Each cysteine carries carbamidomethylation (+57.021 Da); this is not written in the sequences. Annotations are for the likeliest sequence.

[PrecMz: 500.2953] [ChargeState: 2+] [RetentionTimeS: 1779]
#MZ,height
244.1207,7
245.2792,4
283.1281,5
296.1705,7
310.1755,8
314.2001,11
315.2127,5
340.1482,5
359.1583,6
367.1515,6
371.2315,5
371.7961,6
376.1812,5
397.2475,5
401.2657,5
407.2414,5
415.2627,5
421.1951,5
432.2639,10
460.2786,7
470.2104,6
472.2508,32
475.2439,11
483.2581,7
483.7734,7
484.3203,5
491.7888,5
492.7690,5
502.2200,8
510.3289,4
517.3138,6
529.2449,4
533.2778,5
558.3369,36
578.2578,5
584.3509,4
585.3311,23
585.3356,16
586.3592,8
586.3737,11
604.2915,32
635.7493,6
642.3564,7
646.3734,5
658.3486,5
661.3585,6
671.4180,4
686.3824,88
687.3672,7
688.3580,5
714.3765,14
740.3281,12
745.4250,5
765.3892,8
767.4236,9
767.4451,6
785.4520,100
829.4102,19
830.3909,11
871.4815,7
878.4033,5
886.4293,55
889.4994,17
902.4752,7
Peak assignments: y4 at 472.2508 | y5 +L at 585.3356 | y6 +T at 686.3824 | y7 +V at 785.4520 | y7-H2O at 767.4451 | b4-H2O at 397.2475 | b5-H2O at 510.3289
Candidate: TLVTLAPER
Posterior probability: 99%
Mods: none
Molecular formula: C44H78N12O14
Monoisotopic mass: 998.5760 Da
Precursor error: +0.0 ppm
Matched intensity: 33%
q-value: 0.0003
Precursor neutral mass: 998.576 Da
Order not shown by the fragments: T1-L2, A6-R9

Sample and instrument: The biological source of the sample is Caulobacter vibrioides NA1000. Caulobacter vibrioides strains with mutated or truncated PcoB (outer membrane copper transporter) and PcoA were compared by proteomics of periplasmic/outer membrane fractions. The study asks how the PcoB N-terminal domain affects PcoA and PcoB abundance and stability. Conditions of this sample: strain: NA1000; medium: PYE. Proteins were digested with trypsin. Recorded on timsTOF Pro.